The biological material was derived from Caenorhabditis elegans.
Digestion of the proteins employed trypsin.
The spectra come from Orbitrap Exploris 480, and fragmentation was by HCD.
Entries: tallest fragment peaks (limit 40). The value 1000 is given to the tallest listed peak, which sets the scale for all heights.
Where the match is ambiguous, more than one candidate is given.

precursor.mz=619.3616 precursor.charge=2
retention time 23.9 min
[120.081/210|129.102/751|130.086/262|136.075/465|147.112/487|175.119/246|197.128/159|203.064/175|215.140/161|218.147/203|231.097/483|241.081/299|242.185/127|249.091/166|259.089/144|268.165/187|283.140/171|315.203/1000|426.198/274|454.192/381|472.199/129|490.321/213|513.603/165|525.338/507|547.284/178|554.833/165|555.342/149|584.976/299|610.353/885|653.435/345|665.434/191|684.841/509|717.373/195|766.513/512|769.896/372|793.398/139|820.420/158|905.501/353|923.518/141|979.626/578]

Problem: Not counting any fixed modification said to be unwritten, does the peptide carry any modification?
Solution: No modification to report.

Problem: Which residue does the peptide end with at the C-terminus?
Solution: Lysine (K)

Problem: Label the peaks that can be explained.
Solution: y1 +K (147.112); y2 +A (218.147); y3 +P (315.203); y5 +PL (525.338); y6 +K (653.435); y7 +L (766.513); y10 +GGV (979.626); y10^2+ (490.321); y11^2+ +E (554.833); b2 +EE (259.089); b5 +GGV (472.199); b9 (923.518); y1-H2O (129.102); y1-NH3 (130.086); b2-H2O (241.081); b5-H2O (454.192); b8-NH3 (793.398); b9-H2O (905.501); a2 (231.097); precursor-H2O^2+ (610.353); int. LK (242.185)

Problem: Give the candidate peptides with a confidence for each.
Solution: {"EEGGVLKPLPAK": 0.99}

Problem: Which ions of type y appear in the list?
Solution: y1, y2, y3, y5, y6, y7, y10 and y11.

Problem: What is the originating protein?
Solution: Alanine--tRNA ligase, cytoplasmic (aars-2, O01541), residues 225 to 236.